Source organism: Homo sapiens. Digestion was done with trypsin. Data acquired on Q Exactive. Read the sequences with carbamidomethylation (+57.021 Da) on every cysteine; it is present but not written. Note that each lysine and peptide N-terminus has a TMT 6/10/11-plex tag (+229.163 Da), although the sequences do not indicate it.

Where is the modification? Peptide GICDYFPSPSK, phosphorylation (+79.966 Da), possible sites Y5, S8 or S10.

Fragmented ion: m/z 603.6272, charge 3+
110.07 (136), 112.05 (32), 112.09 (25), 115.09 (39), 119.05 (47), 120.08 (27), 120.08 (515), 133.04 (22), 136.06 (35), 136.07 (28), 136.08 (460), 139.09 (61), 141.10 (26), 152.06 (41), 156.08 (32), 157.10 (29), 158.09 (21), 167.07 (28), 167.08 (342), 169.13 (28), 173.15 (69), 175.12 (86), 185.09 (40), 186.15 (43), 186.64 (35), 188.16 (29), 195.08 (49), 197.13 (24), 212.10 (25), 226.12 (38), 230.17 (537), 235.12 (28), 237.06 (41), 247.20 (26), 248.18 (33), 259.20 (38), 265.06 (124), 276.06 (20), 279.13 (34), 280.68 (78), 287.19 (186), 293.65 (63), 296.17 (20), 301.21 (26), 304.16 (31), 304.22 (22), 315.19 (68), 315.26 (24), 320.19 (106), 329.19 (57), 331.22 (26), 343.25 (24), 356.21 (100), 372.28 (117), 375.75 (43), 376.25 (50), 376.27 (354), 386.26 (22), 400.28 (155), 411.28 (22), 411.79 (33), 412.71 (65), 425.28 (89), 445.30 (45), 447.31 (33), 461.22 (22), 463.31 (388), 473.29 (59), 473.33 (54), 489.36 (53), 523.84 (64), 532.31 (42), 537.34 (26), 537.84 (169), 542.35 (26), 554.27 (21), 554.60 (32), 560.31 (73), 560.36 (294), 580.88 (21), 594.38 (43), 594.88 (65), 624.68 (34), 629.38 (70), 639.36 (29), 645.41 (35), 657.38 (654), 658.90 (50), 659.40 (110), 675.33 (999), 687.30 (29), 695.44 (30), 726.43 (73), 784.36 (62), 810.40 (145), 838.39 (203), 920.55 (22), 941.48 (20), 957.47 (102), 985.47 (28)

The modification is located at S8, i.e. GICDYFPS[+79.9663]PSK. Fits S8, not S10: y3 2+ at 280.68, y2 at 463.31 and y3 at 560.36. Localization to S8 is in line with y5 2+ at 412.71, b5 at 838.39 and b6 at 985.47; localization to Y5 is not.

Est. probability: 99%
Fragment matches: Imm-F (120.08), Imm-C(cam) (133.04), Imm-Y (136.08), int. PS-CO (157.10), int. PS-H2O (167.08), int. PS (185.09), intact tag (230.17), int. PS[+79.9663]-CO (237.06), a1 (259.20), int. PS[+79.9663] (265.06), int. CD (276.06), y3 2+ (280.68), b1 (287.19), y4-H3PO4 2+ (315.19), a2 (372.28), y1 (376.27), b2 (400.28), y5 2+ (412.71), y2-H2O (445.30), y2 (463.31), a3 (532.31), y3-H2O (542.35), b3 (560.31), y3 (560.36), y4-H3PO4 (629.38), b4 (675.33), y5-H3PO4 (726.43), a5 (810.40), b5 (838.39), a6 (957.47), b6 (985.47)